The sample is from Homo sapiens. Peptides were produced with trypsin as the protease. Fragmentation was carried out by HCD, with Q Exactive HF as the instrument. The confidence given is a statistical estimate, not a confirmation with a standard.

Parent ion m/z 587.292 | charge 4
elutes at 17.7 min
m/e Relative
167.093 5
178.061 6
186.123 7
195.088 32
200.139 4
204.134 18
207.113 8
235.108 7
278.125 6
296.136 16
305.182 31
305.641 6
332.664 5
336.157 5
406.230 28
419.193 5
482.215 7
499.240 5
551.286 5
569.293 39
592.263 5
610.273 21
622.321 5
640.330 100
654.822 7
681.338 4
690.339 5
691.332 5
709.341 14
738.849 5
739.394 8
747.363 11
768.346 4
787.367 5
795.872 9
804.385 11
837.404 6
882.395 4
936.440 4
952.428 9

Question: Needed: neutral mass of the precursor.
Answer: The value is 2345.139 Da, the product of (m/z − 1.00728) and 4.

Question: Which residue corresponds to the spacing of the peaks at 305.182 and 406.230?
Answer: Spacing 101.048 -> threonine (T), residue mass 101.048.

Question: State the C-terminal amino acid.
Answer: It is lysine (K).

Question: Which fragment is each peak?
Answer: 204.13 -> y2 +GK | 305.18 -> y3 +T | 406.23 -> y4 +T | 569.29 -> y5 +Y | 640.33 -> y6 +A | 739.39 -> y7 +V | 622.32 -> y17^3+ | 195.09 -> b2 +GH | 296.14 -> b3 +T | 482.22 -> b4 +W | 610.27 -> b5 +Q | 305.64 -> b5^2+ | 709.34 -> b6 +V | 837.40 -> b7 +Q | 952.43 -> b8 +D | 654.82 -> b11^2+ +KID | 690.34 -> b12^2+ +A | 747.36 -> b13^2+ +N | 804.39 -> b14^2+ +N | 186.12 -> y2-H2O | 551.29 -> y5-H2O | 278.13 -> b3-H2O | 592.26 -> b5-H2O | 691.33 -> b6-H2O | 738.85 -> b13-NH3^2+ | 795.87 -> b14-NH3^2+ | 167.09 -> a2 | 207.11 -> internal AY-CO | 235.11 -> internal AY | 336.16 -> internal AYT

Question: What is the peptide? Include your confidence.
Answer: GHTWQVQDKIDANNVAYTTGK
Assignment confidence: near certain

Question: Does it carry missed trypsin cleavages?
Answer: 1 found, after K9.

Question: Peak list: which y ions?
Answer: y2, y3, y4, y5, y6, y7 and y17.

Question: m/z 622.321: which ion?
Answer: m/z: 622.321 | Ion: y17^3+ | Description: the last 17 residues (QVQDKIDANNVAYTTGK), charge 3+